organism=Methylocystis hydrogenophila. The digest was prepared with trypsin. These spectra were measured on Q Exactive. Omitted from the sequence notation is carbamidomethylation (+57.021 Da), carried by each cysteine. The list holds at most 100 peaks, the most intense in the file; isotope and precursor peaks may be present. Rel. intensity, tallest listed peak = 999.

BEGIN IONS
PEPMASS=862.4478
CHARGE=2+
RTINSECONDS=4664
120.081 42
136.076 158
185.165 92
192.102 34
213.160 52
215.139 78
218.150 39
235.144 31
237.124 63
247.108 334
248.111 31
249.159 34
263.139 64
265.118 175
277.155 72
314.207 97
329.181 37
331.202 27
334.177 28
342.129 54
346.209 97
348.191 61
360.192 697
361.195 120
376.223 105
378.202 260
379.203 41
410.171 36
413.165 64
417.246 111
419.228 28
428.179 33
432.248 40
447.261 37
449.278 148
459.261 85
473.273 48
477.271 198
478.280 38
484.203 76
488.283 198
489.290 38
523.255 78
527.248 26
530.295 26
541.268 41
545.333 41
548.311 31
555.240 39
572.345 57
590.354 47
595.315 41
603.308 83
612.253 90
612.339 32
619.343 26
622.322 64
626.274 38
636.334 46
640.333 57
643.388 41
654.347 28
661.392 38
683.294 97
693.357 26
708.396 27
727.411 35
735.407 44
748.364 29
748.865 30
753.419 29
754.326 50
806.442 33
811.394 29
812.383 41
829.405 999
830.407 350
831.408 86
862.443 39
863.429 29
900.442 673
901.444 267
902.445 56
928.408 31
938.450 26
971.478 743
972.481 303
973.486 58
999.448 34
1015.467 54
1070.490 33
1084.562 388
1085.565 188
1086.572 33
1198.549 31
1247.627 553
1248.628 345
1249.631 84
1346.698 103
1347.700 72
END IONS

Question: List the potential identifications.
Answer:
  YTLVYLAAPEDAAQAK - confident, 99%

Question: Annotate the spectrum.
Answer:
- 829.405: y8
- 971.478: y10
- 360.192: b3-H2O
- 900.442: y9
- 1247.627: y12
- 1084.562: y11
- 830.407: y8 iso1
- 1248.628: y12 iso1
- 247.108: b2-H2O
- 972.481: y10 iso1
- 901.444: y9 iso1
- 378.202: b3
- 477.271: b4
- 488.283: y5
- 1085.565: y11 iso1
- 265.118: b2
- 136.076: Imm-Y
- 449.278: a4
- 361.195: b3-H2O iso1
- 417.246: y4
- 376.223: int(LVY)
- 1346.698: y13
- 346.209: y3
- 314.207: int(TLV)
- 185.165: int(LV-CO)
- 831.408: y8 iso2
- 459.261: b4-H2O
- 1249.631: y12 iso2
- 603.308: y6
- 215.139: int(TL)
- 484.203: int(PEDAA)
- 277.155: int(YL)
- 1347.700: y13 iso1
- 263.139: int(VY)
- 622.322: b5-H2O
- 413.165: int(APED)
- 237.124: a2
- 348.191: int(YLA)
- 973.486: y10 iso2
- 640.333: b5
- 902.445: y9 iso2
- 342.129: int(PED)
- 213.160: int(LV)
- 735.407: b6-H2O
- 812.383: y8-NH3
- 379.203: b3 iso1
- 218.150: y2
- 862.443: prec^2+
- 489.290: y5 iso1
- 447.261: int(VYLA)
- 329.181: y3-NH3
- 249.159: int(YL-CO)
- 1086.572: y11 iso2
- 806.442: b7-H2O
- 612.339: a5
- 248.111: b2-H2O iso1
- 235.144: int(VY-CO)
- 753.419: b6
- 811.394: y8-H2O
- 419.228: int(YLAA)